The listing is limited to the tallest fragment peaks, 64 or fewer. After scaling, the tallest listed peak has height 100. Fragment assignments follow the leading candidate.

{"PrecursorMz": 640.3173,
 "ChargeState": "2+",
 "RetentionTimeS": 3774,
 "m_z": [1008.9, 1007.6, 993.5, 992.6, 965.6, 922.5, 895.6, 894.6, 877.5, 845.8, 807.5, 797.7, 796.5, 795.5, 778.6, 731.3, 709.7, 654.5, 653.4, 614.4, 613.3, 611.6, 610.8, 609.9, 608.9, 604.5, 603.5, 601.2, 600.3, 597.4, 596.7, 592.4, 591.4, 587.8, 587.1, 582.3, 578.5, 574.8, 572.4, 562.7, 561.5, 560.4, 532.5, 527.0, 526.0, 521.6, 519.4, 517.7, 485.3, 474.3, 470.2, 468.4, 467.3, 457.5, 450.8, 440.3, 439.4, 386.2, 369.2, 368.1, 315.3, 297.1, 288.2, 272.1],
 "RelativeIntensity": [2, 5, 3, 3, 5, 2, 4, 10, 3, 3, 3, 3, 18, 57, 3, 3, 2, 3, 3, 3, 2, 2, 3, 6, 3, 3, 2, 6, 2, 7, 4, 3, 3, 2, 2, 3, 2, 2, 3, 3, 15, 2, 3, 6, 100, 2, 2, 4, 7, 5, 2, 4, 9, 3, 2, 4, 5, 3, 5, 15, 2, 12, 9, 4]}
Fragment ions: 288.2 is y2 +LR; 561.5 is y5 +SAD; 795.5 is y7 +YA; 894.6 is y8 +V; 965.6 is y9 +A; 315.3 is b3 +EGQ; 485.3 is b5 +AV; 992.6 is b10; 614.4 is y6-H2O; 297.1 is b3-H2O; 368.1 is b4-H2O; 467.3 is b5-H2O; 796.5 is y7 isotope; 895.6 is y8 isotope
Possible peptides:
- EGQAVYASADLR (0.99)
Mods: none; Molecular formula: C54H86N16O20; Calculated monoisotopic mass: 1278.6204 Da; Mass error: -0.3 ppm; Matched intensity: 40%; Backbone bonds with an ion: 5 of 11

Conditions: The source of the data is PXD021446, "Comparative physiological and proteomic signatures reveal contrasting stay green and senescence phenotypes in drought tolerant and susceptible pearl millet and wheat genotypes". Species listed for the study: Triticum aestivum and [Pennisetum] glaucum subsp. monodii. Sample conditions: extract: total protein, SDS-PAGE pre-fractionated, in-gel tryptic digest. The enzyme used for digestion was trypsin. Spectra were recorded on LTQ Orbitrap Elite using CID fragmentation. Expect fragment mass errors of up to 0.5 m/z.